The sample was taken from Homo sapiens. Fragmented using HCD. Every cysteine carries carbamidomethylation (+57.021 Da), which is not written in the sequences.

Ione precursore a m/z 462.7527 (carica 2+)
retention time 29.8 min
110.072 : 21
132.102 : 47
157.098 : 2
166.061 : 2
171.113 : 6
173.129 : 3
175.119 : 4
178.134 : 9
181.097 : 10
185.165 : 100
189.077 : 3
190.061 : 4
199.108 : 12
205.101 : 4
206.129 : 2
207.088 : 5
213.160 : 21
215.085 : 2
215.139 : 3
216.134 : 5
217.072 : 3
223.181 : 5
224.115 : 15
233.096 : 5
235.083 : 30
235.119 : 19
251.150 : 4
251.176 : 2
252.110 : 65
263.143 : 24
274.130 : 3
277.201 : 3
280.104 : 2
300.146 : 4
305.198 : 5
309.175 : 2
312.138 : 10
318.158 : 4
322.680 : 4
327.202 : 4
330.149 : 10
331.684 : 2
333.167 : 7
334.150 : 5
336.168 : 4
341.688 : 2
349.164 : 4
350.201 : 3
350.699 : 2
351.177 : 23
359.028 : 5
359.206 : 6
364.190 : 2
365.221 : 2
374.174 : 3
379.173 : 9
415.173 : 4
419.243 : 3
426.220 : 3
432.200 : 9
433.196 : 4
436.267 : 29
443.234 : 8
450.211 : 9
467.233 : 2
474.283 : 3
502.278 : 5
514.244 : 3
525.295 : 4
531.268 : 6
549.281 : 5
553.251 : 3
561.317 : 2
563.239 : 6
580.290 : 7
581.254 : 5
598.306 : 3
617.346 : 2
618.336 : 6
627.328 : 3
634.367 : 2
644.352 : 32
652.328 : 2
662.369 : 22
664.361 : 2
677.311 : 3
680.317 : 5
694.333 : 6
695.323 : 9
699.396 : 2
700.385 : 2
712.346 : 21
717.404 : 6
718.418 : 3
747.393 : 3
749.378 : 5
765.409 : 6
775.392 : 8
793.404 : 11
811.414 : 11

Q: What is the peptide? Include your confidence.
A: IVNHPTML (very high)

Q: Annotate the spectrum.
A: 110.072: imm. H, 132.102: y1, 171.113: int(PT-CO), 181.097: int(PT-H2O), 185.165: a2, 199.108: int(PT), 205.101: int(TM-CO), 213.160: b2, 215.085: int(TM-H2O), 224.115: int(NH-CO), 233.096: int(TM), 235.119: int(HP), 252.110: int(NH), 263.143: y2, 312.138: int(PTM-H2O), 318.158: int(HPT-H2O), 322.680: b6-H2O²⁺, 327.202: b3, 330.149: int(PTM), 331.684: b6²⁺, 336.168: int(HPT), 349.164: int(NHP), 351.177: int(VNH), 364.190: y3, 443.234: y4-H2O, 450.211: int(NHPT), 561.317: b5, 580.290: y5-H2O, 598.306: y5, 634.367: a6, 644.352: b6-H2O, 662.369: b6, 694.333: y6-H2O, 695.323: y6-NH3, 712.346: y6, 765.409: a7, 775.392: b7-H2O, 793.404: b7, 811.414: y7

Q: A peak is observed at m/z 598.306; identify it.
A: The identity of the m/z 598.306 peak is y5: the last 5 residues (HPTML), charge 1+.

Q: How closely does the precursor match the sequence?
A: The computed m/z is 462.7522; the error is therefore +1.1 ppm.

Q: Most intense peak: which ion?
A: m/z 185.165, ion a2, the first 2 residues (IV), charge 1+, minus CO.